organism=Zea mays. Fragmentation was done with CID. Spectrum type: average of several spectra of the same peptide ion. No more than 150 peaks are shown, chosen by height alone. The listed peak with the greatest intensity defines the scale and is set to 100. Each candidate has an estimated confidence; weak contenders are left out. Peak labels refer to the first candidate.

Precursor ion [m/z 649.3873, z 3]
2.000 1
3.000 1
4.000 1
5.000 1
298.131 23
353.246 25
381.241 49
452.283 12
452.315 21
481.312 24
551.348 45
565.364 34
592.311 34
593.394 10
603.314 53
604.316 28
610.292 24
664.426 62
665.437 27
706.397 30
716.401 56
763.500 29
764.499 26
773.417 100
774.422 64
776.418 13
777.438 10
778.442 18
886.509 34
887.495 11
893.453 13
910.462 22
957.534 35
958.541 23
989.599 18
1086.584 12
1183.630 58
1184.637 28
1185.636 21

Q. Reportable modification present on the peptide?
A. Modifications to report: none.

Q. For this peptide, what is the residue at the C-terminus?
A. Lysine, K.

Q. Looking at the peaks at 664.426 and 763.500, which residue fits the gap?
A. A difference of 99.074 is observed; it matches valine (V), residue mass 99.068.

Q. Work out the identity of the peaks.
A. 603.314 is y5 | 716.401 is y6 +L | 773.417 is y7 +G | 886.509 is y8 +L | 957.534 is y9 +A | 1086.584 is y10 +E | 1183.630 is y11 +P | 592.311 is y11^2 | 381.241 is b4 | 551.348 is b6 +GI | 664.426 is b7 +L | 763.500 is b8 +V | 989.599 is b10 +PE | 353.246 is a4 | 298.131 is internal PEA | 604.316 is y5 iso1 | 665.437 is b7 iso1 | 764.499 is b8 iso1 | 774.422 is y7 iso1 | 958.541 is y9 iso1 | 1184.637 is y11 iso1 | 1185.636 is y11 iso2

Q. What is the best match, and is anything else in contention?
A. LAVPGILVPEALGLGNWVK 0.99

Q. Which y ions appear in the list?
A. y5, y6, y7, y8, y9, y10 and y11.

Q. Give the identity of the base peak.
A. m/z 773.417 corresponds to y7, i.e. the last 7 residues (GLGNWVK), charge 1+.

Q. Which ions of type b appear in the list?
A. b4, b6, b7, b8 and b10.

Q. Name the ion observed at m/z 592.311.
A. The m/z 592.311 peak is y11^2, meaning the last 11 residues (PEALGLGNWVK), charge 2+.